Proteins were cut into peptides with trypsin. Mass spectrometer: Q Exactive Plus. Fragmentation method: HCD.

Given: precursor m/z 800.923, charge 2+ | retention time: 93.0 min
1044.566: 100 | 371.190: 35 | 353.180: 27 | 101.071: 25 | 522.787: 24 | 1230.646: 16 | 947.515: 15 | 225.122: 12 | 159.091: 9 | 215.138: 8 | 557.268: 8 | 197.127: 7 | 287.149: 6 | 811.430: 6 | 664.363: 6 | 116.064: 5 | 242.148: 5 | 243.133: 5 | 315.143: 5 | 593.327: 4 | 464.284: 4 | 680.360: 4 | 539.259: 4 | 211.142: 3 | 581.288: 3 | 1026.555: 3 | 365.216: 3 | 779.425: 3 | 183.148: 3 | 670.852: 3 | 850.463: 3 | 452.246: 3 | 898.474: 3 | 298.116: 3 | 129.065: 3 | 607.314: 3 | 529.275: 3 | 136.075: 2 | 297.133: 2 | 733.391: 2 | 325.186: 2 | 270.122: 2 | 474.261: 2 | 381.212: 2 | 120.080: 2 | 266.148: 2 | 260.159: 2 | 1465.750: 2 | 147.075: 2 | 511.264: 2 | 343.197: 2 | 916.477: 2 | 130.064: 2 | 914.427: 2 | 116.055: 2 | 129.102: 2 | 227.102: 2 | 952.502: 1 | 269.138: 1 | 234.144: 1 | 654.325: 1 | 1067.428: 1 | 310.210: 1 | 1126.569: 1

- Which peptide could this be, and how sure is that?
  ELQWPPAVVEAFSK
P(correct): 99%

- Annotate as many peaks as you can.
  {"101.071": "imm Q", "120.080": "imm F", "129.102": "y1-H2O+", "159.091": "imm W", "215.138": "a2+", "225.122": "b2-H2O+", "234.144": "y2+", "242.148": "int(LQ)", "243.133": "b2+", "266.148": "int(PPA)", "287.149": "int(QW-CO)", "315.143": "int(QW)", "343.197": "a3+", "353.180": "b3-H2O+", "365.216": "int(PPAV)", "371.190": "b3+", "381.212": "y3+", "452.246": "y4+", "464.284": "int(PPAVV)", "474.261": "y9++", "522.787": "y10++", "529.275": "a4+", "539.259": "b4-H2O+", "557.268": "b4+", "581.288": "y5+", "593.327": "int(PPAVVE)", "607.314": "y11-NH3++", "654.325": "b5+", "670.852": "y12-H2O++", "680.360": "y6+", "779.425": "y7+", "850.463": "y8+", "947.515": "y9+", "1026.555": "y10-H2O+", "1044.566": "y10+", "1230.646": "y11+"}

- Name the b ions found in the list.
  b2, b3, b4 and b5.